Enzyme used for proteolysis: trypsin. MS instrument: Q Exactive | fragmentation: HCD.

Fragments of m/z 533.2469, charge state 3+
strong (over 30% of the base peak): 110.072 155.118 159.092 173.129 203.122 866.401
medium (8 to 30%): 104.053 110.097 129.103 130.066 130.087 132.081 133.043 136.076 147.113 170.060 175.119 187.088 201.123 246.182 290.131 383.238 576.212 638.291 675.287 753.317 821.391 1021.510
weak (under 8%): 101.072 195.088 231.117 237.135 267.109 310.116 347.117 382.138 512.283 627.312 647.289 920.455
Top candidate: VMWC[Carbamidomethyl]TVGHDEHVK (prob. 99%)
Modifications: carbamidomethylation on C4 | Molecular formula: C69H104N20O20S2 | Precursor error: +0.7 ppm | Explained intensity: 45% | Backbone bonds with an ion: 9 of 12 | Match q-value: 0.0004
What each peak is:
* 159.092 = Imm-W
* 203.122 = a2
* 110.072 = Imm-H
* 129.103 = y1-H2O
* 821.391 = y7
* 147.113 = y1
* 130.087 = y1-NH3
* 104.053 = Imm-M
* 1021.510 = y9
* 246.182 = y2
* 383.238 = y3
* 133.043 = Imm-C(cam)
* 382.138 = int(HDE)
* 920.455 = y8
* 512.283 = y4
* 310.116 = int(GHD)
* 627.312 = y5
* 231.117 = b2